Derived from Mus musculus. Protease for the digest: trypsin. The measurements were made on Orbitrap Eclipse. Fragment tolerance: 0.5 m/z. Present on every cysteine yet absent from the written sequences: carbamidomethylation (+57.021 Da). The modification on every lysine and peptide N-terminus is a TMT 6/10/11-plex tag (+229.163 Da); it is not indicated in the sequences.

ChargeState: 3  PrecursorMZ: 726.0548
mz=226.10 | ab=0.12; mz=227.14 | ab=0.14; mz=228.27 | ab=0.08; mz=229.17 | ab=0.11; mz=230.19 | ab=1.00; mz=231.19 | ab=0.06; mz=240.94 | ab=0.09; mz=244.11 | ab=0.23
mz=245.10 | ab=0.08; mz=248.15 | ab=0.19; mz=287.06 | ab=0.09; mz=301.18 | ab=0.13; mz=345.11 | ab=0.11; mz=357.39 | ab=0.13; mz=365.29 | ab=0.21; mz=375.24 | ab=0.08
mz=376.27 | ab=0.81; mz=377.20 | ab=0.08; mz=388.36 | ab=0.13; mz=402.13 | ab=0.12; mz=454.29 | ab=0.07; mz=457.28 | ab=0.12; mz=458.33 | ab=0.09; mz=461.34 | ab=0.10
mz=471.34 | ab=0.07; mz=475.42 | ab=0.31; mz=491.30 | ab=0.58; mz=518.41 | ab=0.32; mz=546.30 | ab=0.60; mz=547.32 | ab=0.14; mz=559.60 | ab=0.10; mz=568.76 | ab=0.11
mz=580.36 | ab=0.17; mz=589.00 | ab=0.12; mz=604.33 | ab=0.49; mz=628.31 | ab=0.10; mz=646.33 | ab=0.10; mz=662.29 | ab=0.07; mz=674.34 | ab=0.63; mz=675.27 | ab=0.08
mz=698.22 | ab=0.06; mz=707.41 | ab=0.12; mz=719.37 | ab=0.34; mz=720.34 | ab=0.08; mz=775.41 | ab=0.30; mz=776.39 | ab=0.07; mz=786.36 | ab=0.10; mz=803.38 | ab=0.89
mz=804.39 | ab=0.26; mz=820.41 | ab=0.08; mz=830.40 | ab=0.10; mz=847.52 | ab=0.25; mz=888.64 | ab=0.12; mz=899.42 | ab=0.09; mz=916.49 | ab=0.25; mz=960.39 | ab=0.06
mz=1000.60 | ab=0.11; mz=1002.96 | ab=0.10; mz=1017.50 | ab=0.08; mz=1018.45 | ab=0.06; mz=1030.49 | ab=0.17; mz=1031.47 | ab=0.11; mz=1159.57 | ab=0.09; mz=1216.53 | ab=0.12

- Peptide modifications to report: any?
  Nope.

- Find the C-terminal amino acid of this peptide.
  K, that is, lysine.

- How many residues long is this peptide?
  The peptide has 16 residues.

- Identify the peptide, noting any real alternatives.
  GTSAQELNEGLQDLDK
Confidence: 99%

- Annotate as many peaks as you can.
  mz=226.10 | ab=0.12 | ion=unknown; mz=227.14 | ab=0.14 | ion=unknown; mz=228.27 | ab=0.08 | ion=unknown; mz=229.17 | ab=0.11 | ion=unknown; mz=230.19 | ab=1.00 | ion=unknown; mz=231.19 | ab=0.06 | ion=unknown; mz=240.94 | ab=0.09 | ion=unknown; mz=244.11 | ab=0.23 | ion=unknown
mz=245.10 | ab=0.08 | ion=unknown; mz=248.15 | ab=0.19 | ion=unknown; mz=287.06 | ab=0.09 | ion=b1; mz=301.18 | ab=0.13 | ion=unknown; mz=345.11 | ab=0.11 | ion=unknown; mz=357.39 | ab=0.13 | ion=unknown; mz=365.29 | ab=0.21 | ion=unknown; mz=375.24 | ab=0.08 | ion=unknown
mz=376.27 | ab=0.81 | ion=y1; mz=377.20 | ab=0.08 | ion=y1 iso1; mz=388.36 | ab=0.13 | ion=b2; mz=402.13 | ab=0.12 | ion=unknown; mz=454.29 | ab=0.07 | ion=unknown; mz=457.28 | ab=0.12 | ion=b3-18; mz=458.33 | ab=0.09 | ion=unknown; mz=461.34 | ab=0.10 | ion=unknown
mz=471.34 | ab=0.07 | ion=unknown; mz=475.42 | ab=0.31 | ion=b3; mz=491.30 | ab=0.58 | ion=y2; mz=518.41 | ab=0.32 | ion=unknown; mz=546.30 | ab=0.60 | ion=b4; mz=547.32 | ab=0.14 | ion=b4 iso1; mz=559.60 | ab=0.10 | ion=unknown; mz=568.76 | ab=0.11 | ion=unknown
mz=580.36 | ab=0.17 | ion=b9^2; mz=589.00 | ab=0.12 | ion=unknown; mz=604.33 | ab=0.49 | ion=y3; mz=628.31 | ab=0.10 | ion=unknown; mz=646.33 | ab=0.10 | ion=a5; mz=662.29 | ab=0.07 | ion=unknown; mz=674.34 | ab=0.63 | ion=b5; mz=675.27 | ab=0.08 | ion=b5 iso1
mz=698.22 | ab=0.06 | ion=unknown; mz=707.41 | ab=0.12 | ion=unknown; mz=719.37 | ab=0.34 | ion=y4; mz=720.34 | ab=0.08 | ion=y4 iso1; mz=775.41 | ab=0.30 | ion=a6; mz=776.39 | ab=0.07 | ion=unknown; mz=786.36 | ab=0.10 | ion=b6-17; mz=803.38 | ab=0.89 | ion=b6
mz=804.39 | ab=0.26 | ion=b6 iso1; mz=820.41 | ab=0.08 | ion=unknown; mz=830.40 | ab=0.10 | ion=y5-17; mz=847.52 | ab=0.25 | ion=y5; mz=888.64 | ab=0.12 | ion=unknown; mz=899.42 | ab=0.09 | ion=b7-17; mz=916.49 | ab=0.25 | ion=b7; mz=960.39 | ab=0.06 | ion=unknown
mz=1000.60 | ab=0.11 | ion=unknown; mz=1002.96 | ab=0.10 | ion=unknown; mz=1017.50 | ab=0.08 | ion=y7; mz=1018.45 | ab=0.06 | ion=y7 iso1; mz=1030.49 | ab=0.17 | ion=b8; mz=1031.47 | ab=0.11 | ion=b8 iso1; mz=1159.57 | ab=0.09 | ion=b9; mz=1216.53 | ab=0.12 | ion=b10

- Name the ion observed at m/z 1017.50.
  Identity of m/z 1017.50: y7 - the last 7 residues (GLQDLDK), charge 1+.

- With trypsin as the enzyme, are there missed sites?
  No.